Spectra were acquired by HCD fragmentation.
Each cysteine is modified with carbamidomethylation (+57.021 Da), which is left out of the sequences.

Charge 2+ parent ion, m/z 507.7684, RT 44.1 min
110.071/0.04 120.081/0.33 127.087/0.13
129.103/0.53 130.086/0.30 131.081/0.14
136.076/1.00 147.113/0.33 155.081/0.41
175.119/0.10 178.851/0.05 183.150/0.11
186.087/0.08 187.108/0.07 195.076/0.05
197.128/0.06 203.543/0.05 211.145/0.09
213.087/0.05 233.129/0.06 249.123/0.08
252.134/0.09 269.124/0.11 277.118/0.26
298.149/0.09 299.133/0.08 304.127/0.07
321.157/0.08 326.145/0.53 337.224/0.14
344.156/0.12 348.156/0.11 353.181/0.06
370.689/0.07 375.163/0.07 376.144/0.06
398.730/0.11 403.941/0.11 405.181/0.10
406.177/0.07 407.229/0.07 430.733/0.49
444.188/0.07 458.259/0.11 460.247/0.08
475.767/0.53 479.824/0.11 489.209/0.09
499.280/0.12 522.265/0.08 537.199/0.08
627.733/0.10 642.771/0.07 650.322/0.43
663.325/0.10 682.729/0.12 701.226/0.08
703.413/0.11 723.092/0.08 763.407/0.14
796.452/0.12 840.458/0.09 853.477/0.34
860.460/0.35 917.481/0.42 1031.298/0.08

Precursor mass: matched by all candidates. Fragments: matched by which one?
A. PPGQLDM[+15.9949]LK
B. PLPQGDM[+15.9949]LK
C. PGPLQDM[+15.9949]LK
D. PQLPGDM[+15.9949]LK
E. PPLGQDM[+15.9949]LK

It is C, PGPLQDM[+15.9949]LK. b and y ions matched: 6 for A, 5 for B, 10 for C, 4 for D and 5 for E.

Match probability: 99%
Annotated peaks: y(1)-H2O at 129.10 | y(7) 2+ at 430.73 | y(5) at 650.32 | y(8) at 917.48 | b(2) at 155.08 | y(7) at 860.46 | y(8)-CH4SO at 853.48 | y(1) at 147.11 | y(1)-NH3 at 130.09 | y(6) at 763.41 | a(2) at 127.09 | b(3) at 252.13 | y(4) at 522.27 | y(3) at 407.23